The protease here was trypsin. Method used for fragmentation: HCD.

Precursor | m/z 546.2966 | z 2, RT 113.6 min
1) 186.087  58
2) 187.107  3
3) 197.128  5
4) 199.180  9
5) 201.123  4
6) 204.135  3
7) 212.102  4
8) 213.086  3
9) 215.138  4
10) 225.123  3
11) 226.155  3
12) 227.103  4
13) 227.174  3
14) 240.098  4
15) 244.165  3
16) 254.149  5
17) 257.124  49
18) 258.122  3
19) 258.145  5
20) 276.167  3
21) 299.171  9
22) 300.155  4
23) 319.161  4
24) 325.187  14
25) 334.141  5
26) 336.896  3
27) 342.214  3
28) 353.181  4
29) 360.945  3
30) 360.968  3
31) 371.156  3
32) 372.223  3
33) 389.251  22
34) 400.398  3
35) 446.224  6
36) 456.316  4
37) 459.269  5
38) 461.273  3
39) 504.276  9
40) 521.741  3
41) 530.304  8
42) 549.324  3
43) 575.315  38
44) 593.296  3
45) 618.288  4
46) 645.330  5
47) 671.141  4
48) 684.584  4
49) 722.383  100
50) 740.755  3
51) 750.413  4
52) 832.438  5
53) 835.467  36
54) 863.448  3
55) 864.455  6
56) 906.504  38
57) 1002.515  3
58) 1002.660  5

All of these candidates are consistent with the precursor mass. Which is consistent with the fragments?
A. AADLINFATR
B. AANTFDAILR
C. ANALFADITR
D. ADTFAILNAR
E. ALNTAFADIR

ANALFADITR, option C. Matched b and y ions: 1 for A, 2 for B, 9 for C, 0 for D and 1 for E.

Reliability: almost certain
Matched peaks:
186.087 → b2
197.128 → int. IT-H2O
215.138 → int. IT
240.098 → b3-NH3
257.124 → b3
276.167 → y2
299.171 → int. NAL
300.155 → int. ADI
334.141 → int. FAD
353.181 → b4-NH3
372.223 → y3-NH3
389.251 → y3
504.276 → y4
575.315 → y5
722.383 → y6
835.467 → y7
906.504 → y8